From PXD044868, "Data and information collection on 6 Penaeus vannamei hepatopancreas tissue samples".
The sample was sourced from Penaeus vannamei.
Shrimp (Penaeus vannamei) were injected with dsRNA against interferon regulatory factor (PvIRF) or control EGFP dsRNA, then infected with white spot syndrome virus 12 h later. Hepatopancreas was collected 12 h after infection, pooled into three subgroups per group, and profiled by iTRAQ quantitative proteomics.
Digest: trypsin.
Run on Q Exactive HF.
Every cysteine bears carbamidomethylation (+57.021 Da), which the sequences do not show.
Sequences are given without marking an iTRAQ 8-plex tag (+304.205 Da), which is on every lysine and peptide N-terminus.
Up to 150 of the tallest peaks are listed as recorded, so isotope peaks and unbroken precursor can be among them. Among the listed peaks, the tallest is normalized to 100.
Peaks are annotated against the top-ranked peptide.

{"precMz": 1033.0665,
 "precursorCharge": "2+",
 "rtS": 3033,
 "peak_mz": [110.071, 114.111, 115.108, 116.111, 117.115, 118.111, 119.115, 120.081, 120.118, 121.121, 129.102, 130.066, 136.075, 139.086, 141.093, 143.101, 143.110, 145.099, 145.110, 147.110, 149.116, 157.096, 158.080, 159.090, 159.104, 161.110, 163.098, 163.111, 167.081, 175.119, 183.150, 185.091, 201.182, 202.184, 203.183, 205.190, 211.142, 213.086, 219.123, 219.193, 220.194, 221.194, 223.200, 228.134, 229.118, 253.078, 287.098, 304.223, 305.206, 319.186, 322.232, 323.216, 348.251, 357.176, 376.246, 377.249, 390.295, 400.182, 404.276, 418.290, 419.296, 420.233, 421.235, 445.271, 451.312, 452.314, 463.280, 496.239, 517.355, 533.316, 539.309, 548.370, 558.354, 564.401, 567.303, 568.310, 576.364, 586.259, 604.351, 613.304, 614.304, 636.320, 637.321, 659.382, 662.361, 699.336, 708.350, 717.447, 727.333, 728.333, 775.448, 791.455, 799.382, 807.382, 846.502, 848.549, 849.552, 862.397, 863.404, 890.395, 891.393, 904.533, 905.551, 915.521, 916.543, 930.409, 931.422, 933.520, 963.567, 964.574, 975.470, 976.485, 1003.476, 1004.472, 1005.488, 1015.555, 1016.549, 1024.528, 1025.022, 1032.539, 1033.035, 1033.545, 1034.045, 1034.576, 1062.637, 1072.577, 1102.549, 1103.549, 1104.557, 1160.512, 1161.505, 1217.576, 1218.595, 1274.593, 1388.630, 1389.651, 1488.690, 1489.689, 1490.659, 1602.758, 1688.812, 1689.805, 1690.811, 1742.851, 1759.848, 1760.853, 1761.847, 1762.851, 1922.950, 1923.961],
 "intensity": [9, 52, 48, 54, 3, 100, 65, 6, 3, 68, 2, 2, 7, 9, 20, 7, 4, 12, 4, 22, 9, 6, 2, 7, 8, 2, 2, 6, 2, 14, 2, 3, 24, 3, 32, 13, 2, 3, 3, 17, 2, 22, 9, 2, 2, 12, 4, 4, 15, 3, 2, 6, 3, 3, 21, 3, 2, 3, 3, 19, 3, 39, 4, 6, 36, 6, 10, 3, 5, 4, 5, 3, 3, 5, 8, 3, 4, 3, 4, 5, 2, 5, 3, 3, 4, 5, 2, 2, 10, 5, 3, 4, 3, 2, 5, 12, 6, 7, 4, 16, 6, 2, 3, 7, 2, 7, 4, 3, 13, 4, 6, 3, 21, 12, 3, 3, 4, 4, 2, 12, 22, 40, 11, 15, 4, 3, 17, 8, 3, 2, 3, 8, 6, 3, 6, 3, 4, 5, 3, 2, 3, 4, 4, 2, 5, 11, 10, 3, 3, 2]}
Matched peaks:
ion	m/z
y1+	451.312
y2+	564.401
y5+	848.549
y6+	963.567
y7+	1062.637
b1+	420.233
b2+	567.303
b3+	727.333
b4+	890.395
b5+	1003.476
b6+	1102.549
b7+	1217.576
b8+	1274.593
b9+	1388.630
a2+	539.309
a3+	699.336
a4+	862.397
precursor-NH3++	1024.528
internal N(deam)GN	287.098
internal N(deam)GNL	400.182
imm Y	136.075
reporter ion	114.111
reporter ion	115.108
reporter ion	116.111
reporter ion	117.115
reporter ion	118.111
reporter ion	119.115
reporter ion	120.118
reporter ion	121.121
b1+ iso1	421.235
y1+ iso1	452.314
b2+ iso1	568.310
b3+ iso1	728.333
y5+ iso1	849.552
a4+ iso1	863.404
b4+ iso1	891.393
y6+ iso1	964.574
b5+ iso1	1004.472
precursor-NH3++ iso1	1025.022
b6+ iso1	1103.549
b6+ iso2	1104.557
Proposed peptide: DFCYLVN(deam)GNLLK [near certain, 99%]
Elemental formula: C80[13C]14H149N21[15N]2O26S
Share of listed intensity explained: 49%
Backbone bonds with an ion: 11 of 11
Stretches of unproven order: none